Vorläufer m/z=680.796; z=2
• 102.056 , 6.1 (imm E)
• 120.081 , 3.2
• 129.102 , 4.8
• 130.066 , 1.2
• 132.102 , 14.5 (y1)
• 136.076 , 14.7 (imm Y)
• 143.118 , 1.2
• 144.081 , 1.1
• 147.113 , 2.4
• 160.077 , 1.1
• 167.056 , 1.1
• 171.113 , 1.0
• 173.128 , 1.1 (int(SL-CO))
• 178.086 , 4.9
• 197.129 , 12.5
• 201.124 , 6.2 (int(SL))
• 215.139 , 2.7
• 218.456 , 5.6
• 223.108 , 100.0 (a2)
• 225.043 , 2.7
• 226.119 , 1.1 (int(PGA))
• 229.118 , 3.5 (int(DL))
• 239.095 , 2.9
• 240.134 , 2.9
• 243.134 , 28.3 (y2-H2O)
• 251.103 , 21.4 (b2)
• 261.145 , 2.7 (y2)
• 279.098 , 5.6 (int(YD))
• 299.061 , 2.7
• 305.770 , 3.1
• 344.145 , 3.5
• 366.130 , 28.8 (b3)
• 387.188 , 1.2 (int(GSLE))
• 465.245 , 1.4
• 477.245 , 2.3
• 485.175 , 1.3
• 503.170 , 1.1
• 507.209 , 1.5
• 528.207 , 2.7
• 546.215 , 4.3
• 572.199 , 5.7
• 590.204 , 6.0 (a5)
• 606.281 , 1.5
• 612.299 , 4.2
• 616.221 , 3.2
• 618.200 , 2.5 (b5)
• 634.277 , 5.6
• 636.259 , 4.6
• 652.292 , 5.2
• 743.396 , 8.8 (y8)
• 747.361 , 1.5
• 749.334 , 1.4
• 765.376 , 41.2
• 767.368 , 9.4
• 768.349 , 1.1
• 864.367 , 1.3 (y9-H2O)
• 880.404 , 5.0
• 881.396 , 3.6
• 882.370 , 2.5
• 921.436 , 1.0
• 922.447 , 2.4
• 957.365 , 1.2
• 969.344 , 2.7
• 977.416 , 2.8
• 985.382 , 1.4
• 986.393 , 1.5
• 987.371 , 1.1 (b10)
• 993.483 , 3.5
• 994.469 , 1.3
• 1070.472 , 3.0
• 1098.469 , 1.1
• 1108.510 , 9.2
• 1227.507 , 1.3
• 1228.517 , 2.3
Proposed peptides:
- SYDLDPGAGSLEI with an aluminium ion in place of three protons (+23.958 Da) (unlocalised) (fairly confident, 90%)
Neutral mass: 1359.577 Da

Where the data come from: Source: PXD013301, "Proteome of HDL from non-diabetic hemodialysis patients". Taxon: Homo sapiens. The study characterises the protein composition of HDL particles isolated from plasma of non-diabetic hemodialysis patients and compares it with HDL from healthy potential kidney donors. Label-free quantification identifies HDL proteins that are more or less abundant in hemodialysis patients. Experimental condition: material: HDL from plasma; clinical group: healthy control (potential kidney donor). The peptides result from digestion with trypsin. For these measurements the instrument was Q Exactive.